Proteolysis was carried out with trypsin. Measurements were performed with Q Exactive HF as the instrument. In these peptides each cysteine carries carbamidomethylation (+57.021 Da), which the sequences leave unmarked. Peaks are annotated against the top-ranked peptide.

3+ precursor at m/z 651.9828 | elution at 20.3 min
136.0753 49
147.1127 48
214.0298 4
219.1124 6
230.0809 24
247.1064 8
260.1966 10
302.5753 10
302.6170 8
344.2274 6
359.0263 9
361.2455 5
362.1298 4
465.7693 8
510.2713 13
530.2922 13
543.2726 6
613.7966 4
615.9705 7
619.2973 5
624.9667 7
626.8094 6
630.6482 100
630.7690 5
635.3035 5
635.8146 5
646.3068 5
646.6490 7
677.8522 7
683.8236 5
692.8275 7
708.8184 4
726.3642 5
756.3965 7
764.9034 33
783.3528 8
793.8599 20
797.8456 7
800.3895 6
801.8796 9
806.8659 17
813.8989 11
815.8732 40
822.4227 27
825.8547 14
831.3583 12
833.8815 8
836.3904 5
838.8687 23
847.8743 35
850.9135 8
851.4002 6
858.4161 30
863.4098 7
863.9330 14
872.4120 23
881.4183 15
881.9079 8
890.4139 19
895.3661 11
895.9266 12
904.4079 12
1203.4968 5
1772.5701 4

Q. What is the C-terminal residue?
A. Lysine, symbol K.

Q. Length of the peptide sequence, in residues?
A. Number of residues: 16.

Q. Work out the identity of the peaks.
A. 147.1127 y1 +K | 260.1966 y2 +I | 361.2455 y3 +T | 344.2274 y6^2+ +RGI | 465.7693 y8^2+ +QD | 530.2922 y9^2+ +E | 764.9034 y13^2+ | 510.2713 y13^3+ | 822.4227 y14^2+ +D | 895.9266 y15^2+ +M[Oxidation] | 895.3661 b7 | 847.8743 b14^2+ | 904.4079 b15^2+ +I | 756.3965 y13-NH3^2+ | 813.8989 y14-NH3^2+ | 863.9330 y15-CH4SO^2+ | 247.1064 b2-CH4SO | 831.3583 b7-CH4SO | 1203.4968 b10-CH4SO | 838.8687 b14-H2O^2+ | 630.6482 precursor-CH4SO^3+ | 646.3068 precursor-NH3^3+ | 136.0753 imm. Y

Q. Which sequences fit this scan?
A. YM[Oxidation]DTRPDEQDRGITIK
Confidence in the match: firm, 99%